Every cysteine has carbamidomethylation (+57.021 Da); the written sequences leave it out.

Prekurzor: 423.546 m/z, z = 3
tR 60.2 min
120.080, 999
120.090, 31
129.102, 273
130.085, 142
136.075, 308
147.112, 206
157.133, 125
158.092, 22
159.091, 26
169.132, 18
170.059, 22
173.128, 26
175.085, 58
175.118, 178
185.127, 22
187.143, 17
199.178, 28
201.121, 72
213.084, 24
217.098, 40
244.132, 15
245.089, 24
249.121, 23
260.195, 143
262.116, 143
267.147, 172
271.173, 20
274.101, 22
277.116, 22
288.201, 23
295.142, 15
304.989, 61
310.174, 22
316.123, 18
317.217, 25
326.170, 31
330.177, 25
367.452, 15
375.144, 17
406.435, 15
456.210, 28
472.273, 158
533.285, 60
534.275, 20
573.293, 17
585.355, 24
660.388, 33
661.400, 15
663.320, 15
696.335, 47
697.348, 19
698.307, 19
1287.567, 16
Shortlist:
1. VTGDTVYNMLR (confident)
Modifications: none
Elemental formula: C54H89N15O18S
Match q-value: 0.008
Protein: Spliceosome-associated protein CWC27 homolog (Cwc27, Q3TKY6)
Position in protein: 133-143
Species: Mus musculus
Precursor neutral mass: 1267.616 Da
Explained peaks: 175.118 y1, 288.201 y2, 533.285 y4, 267.147 y4^2, 201.121 b2, 573.293 b6, 158.092 y1-17, 271.173 y2-17, 456.210 b5-18, 173.128 a2, 274.101 internal-TGD, 136.075 immonium Y

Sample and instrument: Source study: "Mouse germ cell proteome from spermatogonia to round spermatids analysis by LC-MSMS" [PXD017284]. Sample from Mus musculus. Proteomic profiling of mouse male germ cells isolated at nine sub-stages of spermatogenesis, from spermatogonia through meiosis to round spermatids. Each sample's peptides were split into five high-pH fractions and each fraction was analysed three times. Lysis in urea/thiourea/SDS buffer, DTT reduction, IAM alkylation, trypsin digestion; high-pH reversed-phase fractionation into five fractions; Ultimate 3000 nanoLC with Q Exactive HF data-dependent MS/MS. Recorded for this sample: material: male germ cells; fraction: fraction 3. Digest: trypsin. The peptide ions were fragmented by HCD; the mass spectrometer was Q Exactive HF.